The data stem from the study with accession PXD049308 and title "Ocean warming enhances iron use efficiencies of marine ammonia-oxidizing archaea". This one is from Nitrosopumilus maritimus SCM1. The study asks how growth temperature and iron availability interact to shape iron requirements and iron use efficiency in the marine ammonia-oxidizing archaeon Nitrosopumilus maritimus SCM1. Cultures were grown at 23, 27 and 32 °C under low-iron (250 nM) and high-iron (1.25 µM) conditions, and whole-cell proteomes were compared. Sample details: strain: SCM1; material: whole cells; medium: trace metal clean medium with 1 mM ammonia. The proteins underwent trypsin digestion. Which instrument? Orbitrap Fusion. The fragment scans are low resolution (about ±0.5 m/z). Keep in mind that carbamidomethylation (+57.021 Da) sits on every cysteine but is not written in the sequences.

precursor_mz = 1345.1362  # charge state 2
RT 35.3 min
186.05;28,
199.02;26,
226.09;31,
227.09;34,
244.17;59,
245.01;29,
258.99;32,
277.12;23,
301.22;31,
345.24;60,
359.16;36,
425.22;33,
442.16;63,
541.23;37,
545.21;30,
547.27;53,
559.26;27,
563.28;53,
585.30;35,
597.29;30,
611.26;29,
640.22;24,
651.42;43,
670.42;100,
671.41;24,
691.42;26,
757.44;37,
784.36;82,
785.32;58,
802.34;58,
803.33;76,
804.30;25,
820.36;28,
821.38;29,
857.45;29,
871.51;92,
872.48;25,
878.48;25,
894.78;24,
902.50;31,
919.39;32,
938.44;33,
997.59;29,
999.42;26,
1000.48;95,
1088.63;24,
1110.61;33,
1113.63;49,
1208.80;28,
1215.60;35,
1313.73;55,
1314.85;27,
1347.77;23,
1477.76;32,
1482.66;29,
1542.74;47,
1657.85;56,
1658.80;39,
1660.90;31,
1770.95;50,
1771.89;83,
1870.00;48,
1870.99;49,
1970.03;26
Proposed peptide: ENSECTVVLDNDSLLESNPDLTPK (confidence 99%)
Molecular formula: C111H181N29O46S | Precursor mass error: +5.3 ppm | Intensity explained: 51% | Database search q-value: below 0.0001 | Protein match: Tubulin/FtsZ GTPase (Nmar_1262, A9A1H9) | Species: Nitrosopumilus maritimus
Explained peaks: 226.09 b2-H2O, 227.09 b2-NH3, 244.17 y2 or b2, 345.24 y3, 442.16 b4-H2O, 670.42 y6, 671.41 y6 isotope, 784.36 y7, 802.34 b7-H2O, 803.33 b7-NH3, 804.30 b7-NH3 isotope, 820.36 b7, 871.51 y8, 872.48 y8 isotope, 902.50 b8-NH3, 919.39 b8, 1000.48 y9, 1113.63 y10, 1313.73 y12, 1314.85 y12 isotope, 1542.74 y14, 1657.85 y15, 1658.80 y15 isotope, 1770.95 y16, 1870.00 y17, 1870.99 y17 isotope